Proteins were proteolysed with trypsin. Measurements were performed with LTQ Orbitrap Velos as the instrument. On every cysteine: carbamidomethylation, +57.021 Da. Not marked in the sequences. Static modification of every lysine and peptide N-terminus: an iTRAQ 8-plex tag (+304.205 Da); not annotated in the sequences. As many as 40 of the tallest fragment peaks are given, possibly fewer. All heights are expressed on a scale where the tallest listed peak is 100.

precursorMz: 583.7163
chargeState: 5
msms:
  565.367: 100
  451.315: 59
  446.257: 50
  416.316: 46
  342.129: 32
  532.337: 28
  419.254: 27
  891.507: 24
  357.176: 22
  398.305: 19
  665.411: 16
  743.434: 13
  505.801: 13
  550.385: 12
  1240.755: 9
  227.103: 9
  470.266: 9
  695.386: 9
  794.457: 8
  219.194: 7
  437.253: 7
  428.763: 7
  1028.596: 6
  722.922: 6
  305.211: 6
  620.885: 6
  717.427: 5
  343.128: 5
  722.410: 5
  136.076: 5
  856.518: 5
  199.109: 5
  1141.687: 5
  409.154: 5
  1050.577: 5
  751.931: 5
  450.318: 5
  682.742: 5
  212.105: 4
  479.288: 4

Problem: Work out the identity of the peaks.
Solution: 451.315 [y1 +K]; 550.385 [y2 +V]; 665.411 [y3 +D]; 794.457 [y4 +E]; 891.507 [y5 +P]; 446.257 [y5++]; 419.254 [b1 +N]; 532.337 [b2 +L]; 743.434 [b4 +PN]; 856.518 [b5 +L]; 1028.596 [b7 +TA]; 1141.687 [b8 +L]; 1240.755 [b9 +V]; 437.253 [y5-H2O++]; 199.109 [int PE-CO]; 227.103 [int PE]; 342.129 [int PED]; 136.076 [immonium Y]; 305.211 [cleaved tag]

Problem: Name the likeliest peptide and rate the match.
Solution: NLPNLTALVM(ox)YGTDSIPEDVK
Est. probability: 0.99